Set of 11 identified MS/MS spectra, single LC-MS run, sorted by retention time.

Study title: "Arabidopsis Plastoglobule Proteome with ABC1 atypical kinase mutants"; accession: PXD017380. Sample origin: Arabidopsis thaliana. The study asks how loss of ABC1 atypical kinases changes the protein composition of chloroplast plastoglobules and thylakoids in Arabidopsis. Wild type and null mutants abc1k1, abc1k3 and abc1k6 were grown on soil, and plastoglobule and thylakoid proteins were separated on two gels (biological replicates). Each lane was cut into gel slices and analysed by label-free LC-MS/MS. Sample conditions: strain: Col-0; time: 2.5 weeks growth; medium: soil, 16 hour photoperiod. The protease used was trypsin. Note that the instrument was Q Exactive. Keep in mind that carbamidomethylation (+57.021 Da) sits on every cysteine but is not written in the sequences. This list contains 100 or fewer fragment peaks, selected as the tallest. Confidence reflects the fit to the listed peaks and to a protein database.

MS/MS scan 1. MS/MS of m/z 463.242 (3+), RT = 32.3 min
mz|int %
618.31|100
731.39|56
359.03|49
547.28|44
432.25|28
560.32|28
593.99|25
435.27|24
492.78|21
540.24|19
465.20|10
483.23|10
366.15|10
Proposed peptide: EGQSVGVIADGIDK
Reliability: good
Also possible: none close
Theoretical neutral mass: 1386.6991 Da | Matched intensity: 58% | Backbone bonds with an ion: 4 of 13
Explained peaks:
432.25 → y4
547.28 → y5
618.31 → y6
731.39 → y7
540.24 → b6-H2O

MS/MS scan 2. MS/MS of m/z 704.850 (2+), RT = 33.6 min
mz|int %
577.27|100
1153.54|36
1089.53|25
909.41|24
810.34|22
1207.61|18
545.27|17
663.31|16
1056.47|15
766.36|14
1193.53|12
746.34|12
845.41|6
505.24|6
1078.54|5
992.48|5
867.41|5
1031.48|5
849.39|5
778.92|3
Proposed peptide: VGVPFVM(+15.99)GTTGGDR
Reliability: good
Also possible: none close
Theoretical neutral mass: 1407.6816 Da | Matched intensity: 81% | Backbone bonds with an ion: 6 of 13
Explained peaks:
505.24 → y5
663.31 → y7
810.34 → y8
909.41 → y9
1056.47 → y10
1153.54 → y11
577.27 → y11++
746.34 → y8-CH4SO
845.41 → y9-CH4SO
992.48 → y10-CH4SO
1089.53 → y11-CH4SO
545.27 → y11-CH4SO++

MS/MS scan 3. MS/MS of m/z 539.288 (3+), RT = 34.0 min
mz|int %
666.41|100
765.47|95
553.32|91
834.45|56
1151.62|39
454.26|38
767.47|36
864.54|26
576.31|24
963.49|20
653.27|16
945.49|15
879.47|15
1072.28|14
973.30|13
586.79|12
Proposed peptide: TSLYGDDVVIVAAHR
Reliability: good
Also possible: none close
Theoretical neutral mass: 1614.8366 Da | Matched intensity: 68% | Backbone bonds with an ion: 6 of 14 | Protein's organism: Arabidopsis thaliana
Explained peaks:
454.26 → y4
553.32 → y5
666.41 → y6
765.47 → y7
864.54 → y8
1151.62 → y11
576.31 → y11++

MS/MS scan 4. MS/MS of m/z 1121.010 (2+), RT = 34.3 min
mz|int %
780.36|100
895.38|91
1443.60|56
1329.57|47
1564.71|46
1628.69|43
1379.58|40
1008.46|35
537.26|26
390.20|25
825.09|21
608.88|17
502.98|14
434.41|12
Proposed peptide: GLASGLNGQNSSM(+15.99)IDGGEFDGAK
Reliability: good
Also possible: none close
Theoretical neutral mass: 2240.0015 Da | Matched intensity: 74% | Backbone bonds with an ion: 8 of 22
Explained peaks:
390.20 → y4
537.26 → y5
780.36 → y8
895.38 → y9
1008.46 → y10
1329.57 → y13
1443.60 → y14
1628.69 → y16

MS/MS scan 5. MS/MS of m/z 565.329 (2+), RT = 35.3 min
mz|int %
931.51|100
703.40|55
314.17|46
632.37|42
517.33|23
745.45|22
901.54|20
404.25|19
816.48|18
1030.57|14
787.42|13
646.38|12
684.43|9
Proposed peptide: AELLEGLSIGK
Reliability: good
Also possible: none close
Theoretical neutral mass: 1128.6390 Da | Matched intensity: 29% | Backbone bonds with an ion: 4 of 10
Explained peaks:
404.25 → y4
517.33 → y5
703.40 → y7
816.48 → y8

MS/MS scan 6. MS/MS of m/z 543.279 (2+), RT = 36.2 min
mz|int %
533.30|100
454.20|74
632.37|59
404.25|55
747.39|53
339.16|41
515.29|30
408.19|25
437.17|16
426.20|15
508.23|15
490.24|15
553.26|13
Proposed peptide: (-17.03)-QLNDVESAVK
Reliability: good
Also possible: none close
Theoretical neutral mass: 1084.5401 Da | Matched intensity: 89% | Backbone bonds with an ion: 4 of 9
Explained peaks:
404.25 → y4
533.30 → y5
632.37 → y6
747.39 → y7
339.16 → b3
454.20 → b4
553.26 → b5
515.29 → y5-H2O
437.17 → b4-NH3
426.20 → a4

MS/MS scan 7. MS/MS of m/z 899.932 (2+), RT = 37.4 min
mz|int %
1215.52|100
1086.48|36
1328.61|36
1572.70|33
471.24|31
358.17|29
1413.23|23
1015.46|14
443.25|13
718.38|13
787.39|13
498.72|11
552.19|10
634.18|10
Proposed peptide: ILDEIEANDYNNFTK
Reliability: good
Also possible: none close
Theoretical neutral mass: 1797.8421 Da | Matched intensity: 55% | Backbone bonds with an ion: 3 of 14
Explained peaks:
1086.48 → y9
1215.52 → y10
1328.61 → y11
471.24 → b4

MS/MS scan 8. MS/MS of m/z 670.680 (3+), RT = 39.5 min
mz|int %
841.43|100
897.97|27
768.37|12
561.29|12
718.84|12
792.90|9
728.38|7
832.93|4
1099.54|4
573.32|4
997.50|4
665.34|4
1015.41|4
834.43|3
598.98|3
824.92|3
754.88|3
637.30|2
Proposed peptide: TNLPEDLKERFEEYVK
Reliability: good
Also possible: none close
Theoretical neutral mass: 2009.0106 Da | Matched intensity: 75% | Backbone bonds with an ion: 5 of 15
Explained peaks:
1099.54 → y8
728.38 → y11++
792.90 → y12++
841.43 → y13++
561.29 → y13+++
897.97 → y14++
598.98 → y14+++

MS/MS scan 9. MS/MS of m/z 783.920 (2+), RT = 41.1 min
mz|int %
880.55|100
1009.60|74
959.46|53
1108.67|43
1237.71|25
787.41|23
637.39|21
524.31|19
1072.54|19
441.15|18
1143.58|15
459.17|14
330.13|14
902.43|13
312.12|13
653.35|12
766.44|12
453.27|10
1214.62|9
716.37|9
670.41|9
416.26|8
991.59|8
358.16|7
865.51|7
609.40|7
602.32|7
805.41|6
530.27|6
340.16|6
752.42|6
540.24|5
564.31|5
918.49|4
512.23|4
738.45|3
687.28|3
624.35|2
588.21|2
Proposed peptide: EAEEVEPILEALPK
Reliability: good
Also possible: none close
Theoretical neutral mass: 1565.8189 Da | Matched intensity: 59% | Backbone bonds with an ion: 5 of 13
Explained peaks:
670.41 → y6
880.55 → y8
1009.60 → y9
1108.67 → y10
1237.71 → y11
330.13 → b3
459.17 → b4
687.28 → b6
991.59 → y9-H2O
312.12 → b3-H2O
540.24 → b5-H2O
358.16 → int EEV
453.27 → int EPIL
524.31 → int PILEA
637.39 → int PILEAL
Another precursor seems to contribute: VQLAETYLSQAALGDANADAIGR/3 at m/z 783.07, with y4 416.26, y6 602.32, y7 716.37, y8 787.41, b7 805.41, y9 902.43, b8 918.49, y10 959.46, y11 1072.54, y12 1143.58, y13 1214.62

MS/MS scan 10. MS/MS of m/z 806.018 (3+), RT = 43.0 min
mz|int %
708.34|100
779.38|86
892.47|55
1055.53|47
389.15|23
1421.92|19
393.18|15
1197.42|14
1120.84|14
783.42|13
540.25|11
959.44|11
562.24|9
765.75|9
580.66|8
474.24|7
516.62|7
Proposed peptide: QYNLDNM(+15.99)M(+15.99)DGFYIAPAFMDK
Reliability: good
Also possible: none close
Theoretical neutral mass: 2415.0221 Da | Matched intensity: 78% | Backbone bonds with an ion: 6 of 19
Explained peaks:
393.18 → y3
540.25 → y4
708.34 → y6
779.38 → y7
892.47 → y8
1055.53 → y9
389.15 → b3-NH3
1197.42 → b10-NH3

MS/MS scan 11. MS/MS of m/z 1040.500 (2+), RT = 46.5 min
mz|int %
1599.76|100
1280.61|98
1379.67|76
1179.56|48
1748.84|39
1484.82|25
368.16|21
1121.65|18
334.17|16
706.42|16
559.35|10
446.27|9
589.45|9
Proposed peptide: YAVFGYVTDNEDFLADLK
Reliability: good
Also possible: none close
Theoretical neutral mass: 2078.9837 Da | Matched intensity: 79% | Backbone bonds with an ion: 7 of 17
Explained peaks:
559.35 → y5
706.42 → y6
1179.56 → y10
1280.61 → y11
1379.67 → y12
1599.76 → y14
334.17 → b3
368.16 → int FGY